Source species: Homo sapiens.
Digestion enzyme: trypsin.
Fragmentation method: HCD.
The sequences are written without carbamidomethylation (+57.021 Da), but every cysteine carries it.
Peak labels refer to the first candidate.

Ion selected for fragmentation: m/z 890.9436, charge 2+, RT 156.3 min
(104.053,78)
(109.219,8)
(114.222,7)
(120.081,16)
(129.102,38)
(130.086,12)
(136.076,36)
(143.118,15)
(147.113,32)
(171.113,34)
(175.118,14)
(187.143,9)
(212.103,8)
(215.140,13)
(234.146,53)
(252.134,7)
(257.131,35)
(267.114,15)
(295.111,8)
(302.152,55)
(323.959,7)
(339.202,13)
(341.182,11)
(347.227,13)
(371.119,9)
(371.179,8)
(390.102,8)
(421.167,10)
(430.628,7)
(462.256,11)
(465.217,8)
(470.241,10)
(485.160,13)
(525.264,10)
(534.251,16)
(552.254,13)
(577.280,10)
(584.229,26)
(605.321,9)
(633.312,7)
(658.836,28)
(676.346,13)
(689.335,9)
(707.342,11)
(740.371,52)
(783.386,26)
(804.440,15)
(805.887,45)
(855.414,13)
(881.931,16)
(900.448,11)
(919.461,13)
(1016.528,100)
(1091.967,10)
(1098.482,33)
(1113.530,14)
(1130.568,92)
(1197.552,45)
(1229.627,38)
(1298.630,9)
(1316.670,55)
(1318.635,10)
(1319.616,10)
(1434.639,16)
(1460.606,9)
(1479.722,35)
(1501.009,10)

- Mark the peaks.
  147.113	y1 +K
234.146	y2 +S
347.227	y3 +L
462.256	y4 +D
577.280	y5 +D
676.346	y6 +V
804.440	y7 +K
919.461	y8 +N[+0.9840]
1016.528	y9 +P
1130.568	y10 +N
1229.627	y11 +V
1316.670	y12 +S
658.836	y12^2+
1479.722	y13 +Y
740.371	y13^2+
805.887	y14^2+ +M
171.113	b2 +GL
302.152	b3 +M
465.217	b4 +Y
552.254	b5 +S
1319.616	b12
1434.639	b13 +D
129.102	y1-H2O
130.086	y1-NH3
1113.530	y10-NH3
633.312	b6-H2O
143.118	a2
881.931	parent-H2O^2+
212.103	int. NP
267.114	int. MY-CO
295.111	int. MY
341.182	int. PN[+0.9840]K
104.053	M immonium
136.076	Y immonium

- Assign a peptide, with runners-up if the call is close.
  GLMYSVNPN[+0.9840]KVDDLSK
Reliability: confident, 99%

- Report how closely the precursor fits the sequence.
  Error in ppm: +0.8 (calculated m/z 890.9429).

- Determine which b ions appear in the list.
  b2, b3, b4, b5, b12 and b13.

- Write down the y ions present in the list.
  y1, y2, y3, y4, y5, y6, y7, y8, y9, y10, y11, y12, y13 and y14.